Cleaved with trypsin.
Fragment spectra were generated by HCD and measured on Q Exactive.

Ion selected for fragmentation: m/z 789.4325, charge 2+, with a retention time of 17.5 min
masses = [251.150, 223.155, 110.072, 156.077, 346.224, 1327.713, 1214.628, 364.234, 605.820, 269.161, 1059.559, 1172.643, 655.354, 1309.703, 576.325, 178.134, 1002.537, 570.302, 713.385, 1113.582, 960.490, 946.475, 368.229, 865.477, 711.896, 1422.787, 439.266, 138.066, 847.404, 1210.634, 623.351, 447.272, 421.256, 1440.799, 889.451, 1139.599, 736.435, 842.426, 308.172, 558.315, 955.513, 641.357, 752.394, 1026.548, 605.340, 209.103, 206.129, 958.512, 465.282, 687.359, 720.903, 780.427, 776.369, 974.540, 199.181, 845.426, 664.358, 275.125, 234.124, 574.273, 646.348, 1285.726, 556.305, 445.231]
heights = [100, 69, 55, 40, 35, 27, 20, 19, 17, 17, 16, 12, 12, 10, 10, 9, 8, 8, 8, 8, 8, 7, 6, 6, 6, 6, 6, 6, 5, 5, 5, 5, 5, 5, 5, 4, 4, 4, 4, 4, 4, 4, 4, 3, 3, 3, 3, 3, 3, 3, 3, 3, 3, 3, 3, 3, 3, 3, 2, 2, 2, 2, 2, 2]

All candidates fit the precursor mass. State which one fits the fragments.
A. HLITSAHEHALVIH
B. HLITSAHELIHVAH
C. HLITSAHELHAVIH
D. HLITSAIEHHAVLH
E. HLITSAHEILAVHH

Option D: HLITSAIEHHAVLH. Ion matches (b and y): 23 for A, 20 for B, 28 for C, 30 for D and 21 for E.

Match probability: 0.99
Labelled peaks:
m/z 110.072: immonium H
m/z 138.066: y1-H2O
m/z 156.077: y1
m/z 209.103: internal HA
m/z 223.155: a2
m/z 251.150: b2
m/z 269.161: y2
m/z 275.125: internal HH
m/z 308.172: internal HAV
m/z 346.224: b3-H2O
m/z 364.234: b3
m/z 368.229: y3
m/z 421.256: y4-H2O
m/z 439.266: y4
m/z 445.231: internal HHAV
m/z 447.272: b4-H2O
m/z 465.282: b4
m/z 570.302: b10++
m/z 576.325: y5
m/z 605.340: b6-H2O
m/z 605.820: b11++
m/z 623.351: b6
m/z 646.348: b12-H2O++
m/z 655.354: b12++
m/z 664.358: y12++
m/z 711.896: b13++
m/z 713.385: y6
m/z 720.903: y13++
m/z 736.435: b7
m/z 780.427: prec-H2O++
m/z 842.426: y7
m/z 865.477: b8
m/z 955.513: y8
m/z 974.540: a9
m/z 1002.537: b9
m/z 1026.548: y9
m/z 1113.582: y10
m/z 1139.599: b10
m/z 1210.634: b11
m/z 1214.628: y11
m/z 1309.703: b12
m/z 1327.713: y12
m/z 1422.787: b13
m/z 1440.799: y13